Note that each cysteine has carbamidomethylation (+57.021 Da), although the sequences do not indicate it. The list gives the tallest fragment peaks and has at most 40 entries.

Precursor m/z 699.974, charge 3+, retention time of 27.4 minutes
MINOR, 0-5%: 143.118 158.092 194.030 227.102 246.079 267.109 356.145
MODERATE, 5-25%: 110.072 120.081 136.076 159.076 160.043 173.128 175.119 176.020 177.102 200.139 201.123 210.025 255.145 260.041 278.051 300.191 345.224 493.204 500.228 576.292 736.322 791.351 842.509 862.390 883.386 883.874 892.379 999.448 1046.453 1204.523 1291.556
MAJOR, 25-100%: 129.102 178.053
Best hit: DAKPEEHSGTYFCQCIR
Confidence: firm
Formula: C88H132N26O30S2
Bonds covered: 8 of 16
Marked peaks:
imm H 110.072
imm F 120.081
imm Y 136.076
y1-NH3+ 158.092
a2+ 159.076
y1+ 175.119
int(PEE) 356.145
int(PEEH) 493.204
y4+ 576.292
y5+ 736.322
y6+ 883.386
y14-NH3++ 883.874
y14++ 892.379
y7+ 1046.453
y9+ 1204.523
y10+ 1291.556

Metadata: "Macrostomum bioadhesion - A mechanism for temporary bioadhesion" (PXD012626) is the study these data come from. The sample derives from Macrostomum lignano. Conditions of this sample: strain: DV1; material: adhesive footprints. The proteins were cleaved with trypsin. Peptides were fragmented with HCD and the spectra were recorded on Q Exactive.